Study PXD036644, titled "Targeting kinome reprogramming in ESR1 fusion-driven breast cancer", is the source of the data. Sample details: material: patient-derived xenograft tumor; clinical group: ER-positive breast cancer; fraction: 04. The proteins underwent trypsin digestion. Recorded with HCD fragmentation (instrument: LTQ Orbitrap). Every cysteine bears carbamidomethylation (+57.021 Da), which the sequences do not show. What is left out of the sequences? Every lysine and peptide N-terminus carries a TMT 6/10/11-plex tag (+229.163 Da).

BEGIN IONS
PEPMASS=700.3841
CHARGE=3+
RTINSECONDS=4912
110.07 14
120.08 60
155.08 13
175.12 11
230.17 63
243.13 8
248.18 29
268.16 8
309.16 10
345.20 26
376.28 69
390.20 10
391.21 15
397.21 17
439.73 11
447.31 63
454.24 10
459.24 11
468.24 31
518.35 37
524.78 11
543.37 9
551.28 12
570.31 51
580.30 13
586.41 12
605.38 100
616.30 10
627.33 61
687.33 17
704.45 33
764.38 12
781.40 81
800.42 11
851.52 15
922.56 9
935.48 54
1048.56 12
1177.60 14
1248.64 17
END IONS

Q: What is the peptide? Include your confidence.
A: DPQGPGPGLEAFVSAAK [fairly confident, 90%]

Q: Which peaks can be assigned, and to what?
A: 376.28 is y1, 447.31 is y2, 518.35 is y3, 605.38 is y4, 704.45 is y5, 851.52 is y6, 922.56 is y7, 345.20 is b1, 570.31 is b3, 627.33 is b4, 781.40 is b6, 935.48 is b8, 1048.56 is b9, 1177.60 is b10, 1248.64 is b11, 764.38 is b6-NH3, 155.08 is int. GP, 243.13 is int. LE, 268.16 is int. PGL, 309.16 is int. GPGP, 397.21 is int. PGLE, 468.24 is int. PGLEA, 551.28 is int. PGPGLE, 120.08 is F immonium, 230.17 is whole tag

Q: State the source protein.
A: Nucleolar pre-ribosomal-associated protein 1 (URB1, O60287, Homo sapiens), residues 41 to 57.

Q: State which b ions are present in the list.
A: b1, b3, b4, b6, b8, b9, b10 and b11.

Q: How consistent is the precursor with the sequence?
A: Theoretical m/z = 700.3894, thus error = -7.6 ppm.